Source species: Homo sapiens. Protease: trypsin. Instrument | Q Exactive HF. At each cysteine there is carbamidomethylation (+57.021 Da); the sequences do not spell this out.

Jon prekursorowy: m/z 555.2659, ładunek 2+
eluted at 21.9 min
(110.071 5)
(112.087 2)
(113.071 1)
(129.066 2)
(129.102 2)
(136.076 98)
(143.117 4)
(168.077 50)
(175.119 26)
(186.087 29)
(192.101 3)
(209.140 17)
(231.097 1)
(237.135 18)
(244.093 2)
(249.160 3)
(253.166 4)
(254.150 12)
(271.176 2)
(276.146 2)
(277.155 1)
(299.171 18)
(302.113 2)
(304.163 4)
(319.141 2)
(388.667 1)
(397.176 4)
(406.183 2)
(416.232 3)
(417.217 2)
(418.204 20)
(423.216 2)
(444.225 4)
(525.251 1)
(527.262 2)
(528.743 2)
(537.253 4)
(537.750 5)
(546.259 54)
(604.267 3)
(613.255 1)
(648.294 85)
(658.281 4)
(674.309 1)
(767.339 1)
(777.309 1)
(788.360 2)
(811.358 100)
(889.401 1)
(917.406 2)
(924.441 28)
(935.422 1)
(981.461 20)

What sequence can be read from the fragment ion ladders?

With a charge of 2+, the precursor at m/z 555.2659 amounts to 1108.517 Da as a neutral molecule.

y series read C-terminus first; origin at water plus a proton (19.018):
y1 175.119: +156.101 = R
y2 304.163: +129.044 = E
y3 418.204: +114.041 = N
y5 648.294: +230.090 = maybe E + T, or M + V; order not shown
y6 811.358: +163.064 = Y
y7 924.441: +113.083 = L/I
y8 981.461: +57.020 = G
From the last y ion to the whole peptide (MH+): 128.06 = Q

b series from the N-terminal end, starting value H+ (1.007):
b2 186.087: +185.080 = maybe A + N, or G + Q; order not shown
b3 299.171: +113.084 = L/I

That gives QGLY<gap 230.090>NER; these steps do not settle the rest. Each L may be isoleucine.

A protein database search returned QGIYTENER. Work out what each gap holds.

Gap 230.090 -> TE (230.090)
Peptide mass: 1108.515 Da (calculated).

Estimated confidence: 99%
Peaks accounted for: y(1) (175.12); y(2) (304.16); y(3) (418.20); y(5) (648.29); y(6) (811.36); y(6) 2+ (406.18); y(7) (924.44); y(8) (981.46); b(2) (186.09); b(3) (299.17); y(6)-H2O 2+ (397.18); b(2)-H2O (168.08); b(4)-H2O (444.23); b(6)-H2O (674.31); b(7)-H2O (788.36); b(8)-H2O (917.41); a(3) (271.18); parent-H2O 2+ (546.26); internal TE (231.10); internal EN (244.09); internal IY-CO (249.16); internal IY (277.16); R-NH3 immonium (112.09); Y immonium (136.08)